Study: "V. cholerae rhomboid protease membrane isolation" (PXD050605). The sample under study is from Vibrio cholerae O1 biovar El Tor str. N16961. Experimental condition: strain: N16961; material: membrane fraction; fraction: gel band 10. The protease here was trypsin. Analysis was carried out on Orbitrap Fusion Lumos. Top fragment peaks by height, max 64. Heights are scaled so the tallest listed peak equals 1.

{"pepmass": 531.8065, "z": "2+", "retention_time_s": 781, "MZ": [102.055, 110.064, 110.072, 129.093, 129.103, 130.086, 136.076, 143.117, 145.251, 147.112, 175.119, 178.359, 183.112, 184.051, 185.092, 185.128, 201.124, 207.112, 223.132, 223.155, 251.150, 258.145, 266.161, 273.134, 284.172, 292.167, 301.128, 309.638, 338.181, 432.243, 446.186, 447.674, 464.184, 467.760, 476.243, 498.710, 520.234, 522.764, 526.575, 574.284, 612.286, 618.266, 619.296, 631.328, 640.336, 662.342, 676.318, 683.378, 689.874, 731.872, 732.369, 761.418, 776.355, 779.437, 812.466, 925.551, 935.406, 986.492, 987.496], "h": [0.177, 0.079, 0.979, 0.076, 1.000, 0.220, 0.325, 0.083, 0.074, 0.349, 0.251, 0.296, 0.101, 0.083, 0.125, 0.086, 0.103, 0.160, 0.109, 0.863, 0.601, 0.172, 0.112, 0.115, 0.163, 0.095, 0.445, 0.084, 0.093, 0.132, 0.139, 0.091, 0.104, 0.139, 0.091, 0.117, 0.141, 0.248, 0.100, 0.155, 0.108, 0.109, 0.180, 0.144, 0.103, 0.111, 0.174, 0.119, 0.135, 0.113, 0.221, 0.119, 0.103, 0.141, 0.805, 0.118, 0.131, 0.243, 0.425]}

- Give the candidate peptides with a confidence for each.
  1. HISALASVHK, 99%

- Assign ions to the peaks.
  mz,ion
110.07,imm. H
129.10,y(1)-H2O
130.09,y(1)-NH3
147.11,y(1)
223.16,a(2)
251.15,b(2)
258.15,internal-ASV
266.16,y(2)-H2O
284.17,y(2)
338.18,b(3)
761.42,b(8)-H2O
779.44,b(8)
812.47,y(8)
925.55,y(9)

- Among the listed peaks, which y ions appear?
  y1, y2, y8 and y9.

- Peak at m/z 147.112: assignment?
  The signal at m/z 147.112 corresponds to y(1), namely the last residue (K), charge 1+.